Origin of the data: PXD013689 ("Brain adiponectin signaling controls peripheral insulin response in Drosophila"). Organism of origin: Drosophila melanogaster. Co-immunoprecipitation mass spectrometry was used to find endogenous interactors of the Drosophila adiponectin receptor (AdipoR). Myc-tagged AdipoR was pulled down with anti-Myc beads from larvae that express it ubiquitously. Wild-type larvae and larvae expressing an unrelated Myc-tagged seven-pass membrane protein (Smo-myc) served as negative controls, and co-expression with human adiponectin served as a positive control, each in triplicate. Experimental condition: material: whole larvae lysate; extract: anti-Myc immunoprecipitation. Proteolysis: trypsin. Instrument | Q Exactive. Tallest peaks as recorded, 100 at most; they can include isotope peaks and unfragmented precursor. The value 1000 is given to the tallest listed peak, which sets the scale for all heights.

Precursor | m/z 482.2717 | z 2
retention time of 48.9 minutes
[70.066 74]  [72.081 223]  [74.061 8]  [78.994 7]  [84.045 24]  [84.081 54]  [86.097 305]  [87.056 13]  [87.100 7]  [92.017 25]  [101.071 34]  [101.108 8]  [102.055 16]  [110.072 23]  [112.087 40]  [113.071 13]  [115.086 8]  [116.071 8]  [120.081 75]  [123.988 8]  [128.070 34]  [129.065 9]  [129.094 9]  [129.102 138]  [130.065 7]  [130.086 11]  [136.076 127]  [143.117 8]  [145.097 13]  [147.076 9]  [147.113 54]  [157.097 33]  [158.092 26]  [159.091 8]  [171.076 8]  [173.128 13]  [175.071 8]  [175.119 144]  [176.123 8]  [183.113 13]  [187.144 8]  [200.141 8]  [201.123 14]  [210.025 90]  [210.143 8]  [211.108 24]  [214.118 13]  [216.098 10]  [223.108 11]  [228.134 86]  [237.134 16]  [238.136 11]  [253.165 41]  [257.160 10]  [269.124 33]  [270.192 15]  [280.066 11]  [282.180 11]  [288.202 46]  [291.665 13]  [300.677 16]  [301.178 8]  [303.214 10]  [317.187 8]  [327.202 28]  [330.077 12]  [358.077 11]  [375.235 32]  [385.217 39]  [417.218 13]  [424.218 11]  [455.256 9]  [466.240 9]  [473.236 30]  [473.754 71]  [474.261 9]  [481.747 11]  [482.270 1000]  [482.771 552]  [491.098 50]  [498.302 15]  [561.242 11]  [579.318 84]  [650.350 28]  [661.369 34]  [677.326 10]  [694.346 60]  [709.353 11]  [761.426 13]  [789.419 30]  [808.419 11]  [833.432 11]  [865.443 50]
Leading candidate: IRDLYQR 90%
Theoretical neutral mass: 962.5298 Da
Protein match: Aluminum tubes, isoform G (alt, Q960Y8)
Position in protein: 713-719
Organism: Drosophila melanogaster
Precursor neutral mass: 962.529 Da
Residues the ladder does not order: I1-R2
Fragment ions: 482.270 parent++; 482.771 parent++ iso1; 86.097 immonium L/I; 175.119 y1; 136.076 immonium Y; 579.318 y4; 473.754 parent-NH3++; 694.346 y5; 253.165 b2-NH3; 112.087 immonium R-NH3; 385.217 b3; 661.369 b5; 101.071 immonium Q; 789.419 b6; 158.092 y1-NH3; 84.045 immonium Q-NH3; 270.192 b2; 498.302 b4; 761.426 a6; 417.218 y6-NH3++; 833.432 y6-NH3; 677.326 y5-NH3; 466.240 y3; 176.123 y1 iso1; 87.100 immonium L/I iso1
Probable co-eluting peptide: VGGTAPTSFK (2+, m/z 482.76): 147.113 y1; 157.097 b2; 214.118 b3; 650.350 y6; 808.419 y8; 865.443 y9